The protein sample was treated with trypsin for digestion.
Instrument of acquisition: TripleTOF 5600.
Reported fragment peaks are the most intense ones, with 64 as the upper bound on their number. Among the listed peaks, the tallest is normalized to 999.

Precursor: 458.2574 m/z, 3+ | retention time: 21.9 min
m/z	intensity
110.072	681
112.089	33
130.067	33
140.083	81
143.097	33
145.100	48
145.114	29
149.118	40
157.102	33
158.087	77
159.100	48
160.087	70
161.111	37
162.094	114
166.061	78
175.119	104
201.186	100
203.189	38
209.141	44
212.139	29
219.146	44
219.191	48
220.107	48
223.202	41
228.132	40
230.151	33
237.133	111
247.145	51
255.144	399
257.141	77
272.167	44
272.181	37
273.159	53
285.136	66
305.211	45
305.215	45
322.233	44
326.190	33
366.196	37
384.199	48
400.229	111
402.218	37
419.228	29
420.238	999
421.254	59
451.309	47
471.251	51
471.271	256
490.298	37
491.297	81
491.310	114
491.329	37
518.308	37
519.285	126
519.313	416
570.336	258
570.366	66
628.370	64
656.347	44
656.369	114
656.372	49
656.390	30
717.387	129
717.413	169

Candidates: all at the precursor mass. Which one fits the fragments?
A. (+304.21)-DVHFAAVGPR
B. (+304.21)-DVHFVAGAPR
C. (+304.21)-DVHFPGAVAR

Answer: B, (+304.21)-DVHFVAGAPR. Count the b and y ions that match: 8 for A, 10 for B and 7 for C.

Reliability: high
Annotated peaks:
Imm-H: 110.072
y1+: 175.119
internal VH-CO: 209.141
internal VH: 237.133
internal FV: 247.145
y2-NH3+: 255.144
internal HF-CO: 257.141
y2+: 272.167
internal HF: 285.136
whole tag: 305.215
y4+: 400.229
b4++: 402.218
y8-NH3++: 419.228
b1+: 420.238
y5+: 471.271
a2+: 491.310
b2+: 519.313
y6+: 570.336
a3+: 628.370
b3+: 656.369
y7+: 717.413